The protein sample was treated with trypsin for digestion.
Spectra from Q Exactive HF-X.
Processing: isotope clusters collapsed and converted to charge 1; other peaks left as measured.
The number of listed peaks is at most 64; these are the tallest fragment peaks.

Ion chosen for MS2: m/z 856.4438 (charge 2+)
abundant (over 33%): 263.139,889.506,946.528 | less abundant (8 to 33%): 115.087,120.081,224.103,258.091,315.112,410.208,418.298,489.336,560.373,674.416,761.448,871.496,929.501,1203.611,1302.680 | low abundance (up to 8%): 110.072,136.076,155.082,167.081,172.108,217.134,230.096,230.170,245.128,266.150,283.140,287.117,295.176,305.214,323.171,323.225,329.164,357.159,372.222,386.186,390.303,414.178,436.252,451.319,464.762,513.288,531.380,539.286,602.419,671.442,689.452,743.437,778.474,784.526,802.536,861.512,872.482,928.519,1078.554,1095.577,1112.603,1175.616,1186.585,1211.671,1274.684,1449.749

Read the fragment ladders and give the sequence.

The neutral mass calculated from the precursor m/z 856.4438 and charge 2+ is 1710.873 Da.

For the b series, read from the N-terminus and start from a proton (1.007):
b1 418.298: +417.291 = L/I with the terminal +304.21
b2 489.336: +71.038 = A
b3 560.373: +71.037 = A
b4 674.416: +114.043 = N
b5 761.448: +87.032 = S
b6 889.506: +128.058 = Q
b7 946.528: +57.022 = G
b9 1203.611: +257.083 = perhaps C(+57.02) + P, or E + Q (order unknown)
b10 1302.680: +99.069 = V
b11 1449.749: +147.069 = F
Final b -> MH+ less water: 244.12 = perhaps F + P, or L/I + M (order unknown)

These singly charged ions give only part of the sequence: [TMTpro]-LAANSQG[257.083 Da]VF[244.12 Da]. Mass does not tell L from I, so L stands for either.

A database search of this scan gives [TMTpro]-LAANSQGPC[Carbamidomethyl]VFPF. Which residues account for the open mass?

The gap of 257.083 is PC[Carbamidomethyl], calculated 257.083.
The gap of 244.12 is PF, calculated 244.121.
Peptide mass: 1710.872 Da (calculated).

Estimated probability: 99%
Peak assignments: imm. F 120.081 | int GP 155.082 | int PC[Carbamidomethyl]-CO 230.096 | y2-H2O 245.128 | int PC[Carbamidomethyl] 258.091 | y2 263.139 | int QGP 283.140 | intact tag 305.214 | int GPC[Carbamidomethyl] 315.112 | int PC[Carbamidomethyl]V 357.159 | a1 390.303 | y3 410.208 | int GPC[Carbamidomethyl]V 414.178 | b1 418.298 | b2 489.336 | b3 560.373 | b4 674.416 | b5-H2O 743.437 | b5 761.448 | a6 861.512 | b6-H2O 871.496 | b6-NH3 872.482 | b6 889.506 | b7-H2O 928.519 | b7-NH3 929.501 | b7 946.528 | a9 1175.616 | b9-NH3 1186.585 | b9 1203.611 | a10 1274.684 | b10 1302.680 | b11 1449.749